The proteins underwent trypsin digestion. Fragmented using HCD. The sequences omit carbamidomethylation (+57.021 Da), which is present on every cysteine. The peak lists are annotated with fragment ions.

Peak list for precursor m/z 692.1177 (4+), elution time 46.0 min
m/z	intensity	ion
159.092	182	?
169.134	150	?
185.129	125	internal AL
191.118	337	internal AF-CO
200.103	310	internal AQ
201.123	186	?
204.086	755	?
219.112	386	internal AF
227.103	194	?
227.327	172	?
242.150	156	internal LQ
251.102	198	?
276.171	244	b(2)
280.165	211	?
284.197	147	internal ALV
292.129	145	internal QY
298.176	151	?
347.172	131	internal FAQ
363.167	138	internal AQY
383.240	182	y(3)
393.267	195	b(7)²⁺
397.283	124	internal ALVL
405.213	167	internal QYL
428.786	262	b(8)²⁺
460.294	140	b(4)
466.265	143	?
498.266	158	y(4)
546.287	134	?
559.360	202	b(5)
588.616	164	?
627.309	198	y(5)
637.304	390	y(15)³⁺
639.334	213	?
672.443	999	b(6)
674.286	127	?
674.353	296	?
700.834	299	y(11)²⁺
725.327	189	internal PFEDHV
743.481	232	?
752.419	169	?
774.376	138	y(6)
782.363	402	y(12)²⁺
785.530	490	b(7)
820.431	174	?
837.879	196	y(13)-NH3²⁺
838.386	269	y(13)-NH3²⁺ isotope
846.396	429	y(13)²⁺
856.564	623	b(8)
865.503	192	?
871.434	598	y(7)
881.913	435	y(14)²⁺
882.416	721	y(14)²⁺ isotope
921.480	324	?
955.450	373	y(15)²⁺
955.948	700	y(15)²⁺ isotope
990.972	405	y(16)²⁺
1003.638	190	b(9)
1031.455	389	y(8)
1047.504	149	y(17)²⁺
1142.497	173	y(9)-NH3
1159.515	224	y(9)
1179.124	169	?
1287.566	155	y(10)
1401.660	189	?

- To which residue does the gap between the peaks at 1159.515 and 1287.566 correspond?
  The peaks are 128.051 apart, matching glutamine (Q) with residue mass 128.059.

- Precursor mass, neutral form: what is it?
  2764.442 Da, obtained as 4 × (m/z − 1.00728).

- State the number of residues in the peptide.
  It has 23 residues.

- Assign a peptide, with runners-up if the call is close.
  {"FKALVLIAFAQYLQQCPFEDHVK": "99%"}

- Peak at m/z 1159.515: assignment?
  The ion y(9) gives the peak at m/z 1159.515; it corresponds to the last 9 residues (QCPFEDHVK), charge 1+.

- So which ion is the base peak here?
  m/z 672.443: b(6), the first 6 residues (FKALVL), charge 1+.

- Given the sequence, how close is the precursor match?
  +0.2 ppm, based on a calculated m/z of 692.1175.